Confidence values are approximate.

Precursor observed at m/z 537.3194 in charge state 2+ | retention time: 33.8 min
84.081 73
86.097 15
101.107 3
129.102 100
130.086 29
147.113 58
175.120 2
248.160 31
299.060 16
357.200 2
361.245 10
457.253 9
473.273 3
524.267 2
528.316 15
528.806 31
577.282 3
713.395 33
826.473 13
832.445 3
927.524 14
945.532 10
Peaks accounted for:
| m/z | ion |
|---|---|
| 147.113 | y1 |
| 248.160 | y2 |
| 361.245 | y3 |
| 832.445 | y7 |
| 945.532 | y8 |
| 473.273 | y8++ |
| 713.395 | b6 |
| 357.200 | b6++ |
| 826.473 | b7 |
| 927.524 | b8 |
| 129.102 | y1-H2O |
| 130.086 | y1-NH3 |
| 101.107 | a1 |
| 528.316 | precursor-H2O++ |
| 528.806 | precursor-NH3++ |
| 84.081 | imm(K-NH3) |
| 86.097 | imm(L/I) |
First choice: KLAREDITK
How sure: very high
Molecular formula: C46H84N14O15 | Precursor error: +0.2 ppm | Matched intensity: 93% | Cleavages seen: 5 of 8 | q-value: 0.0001 | From protein: YcgL domain-containing protein PP_4590 (PP_4590, Q88E76) | Organism: Pseudomonas putida | Order not shown by the fragments: A3-D6

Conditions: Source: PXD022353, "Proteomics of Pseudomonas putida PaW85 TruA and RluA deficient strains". The sample is from Pseudomonas putida KT2440. Experimental condition: strain: PaW85 (KT2440 isogenic); material: whole cells; genotype: wild type; medium: M9 glucose + casamino acids; time: mid-log phase. Proteins were subjected to digestion with trypsin. Spectra were acquired on LTQ Orbitrap XL.